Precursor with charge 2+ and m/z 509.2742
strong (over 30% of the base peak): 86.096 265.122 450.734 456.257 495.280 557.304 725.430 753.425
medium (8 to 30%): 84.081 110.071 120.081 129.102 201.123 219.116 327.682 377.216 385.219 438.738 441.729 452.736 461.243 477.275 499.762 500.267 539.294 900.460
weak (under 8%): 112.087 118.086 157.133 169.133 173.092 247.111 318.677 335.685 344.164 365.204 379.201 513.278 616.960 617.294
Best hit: RALDTPVM[+15.9949]V
Probability correct: 99%
Elemental formula: C43H76N12O14S
Explained intensity: 73%
Bonds covered: 5 of 8
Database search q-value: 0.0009
Protein match: DDB1- and CUL4-associated factor 13 (DCAF13, Q9NV06)
Organism: Homo sapiens
Measured neutral mass: 1016.534 Da
Order taken from the database: R1-D4
Peak annotations: y1 (118.086), y2 (265.122), y4 (461.243), b4 (456.257), b5 (557.304), b6++ (327.682), b7 (753.425), b7++ (377.216), b8 (900.460), b8++ (450.734), y2-CH4SO (201.123), y2-H2O (247.111), b5-H2O (539.294), b6-H2O++ (318.677), b8-H2O++ (441.729), a7 (725.430), precursor-CH4SO++ (477.275), precursor-H2O++ (500.267), internal PVM[+15.9949] (344.164), Imm-L/I (86.096), Imm-R-NH3 (112.087)

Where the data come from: The material is from Homo sapiens. The sample: run type: fraction series; strain: SK-N-MC expressing HLA-A*02:01; material: cells; health: Ewing sarcoma; treatment: interferon gamma; dose: 100 IU/mL; time: 24 h; extract: HLA class I peptides (bb7.2 immunoprecipitation); fraction: 9. The spectra come from peptides that were not subjected to protease digestion. Instrument = Orbitrap Fusion; fragmentation = HCD.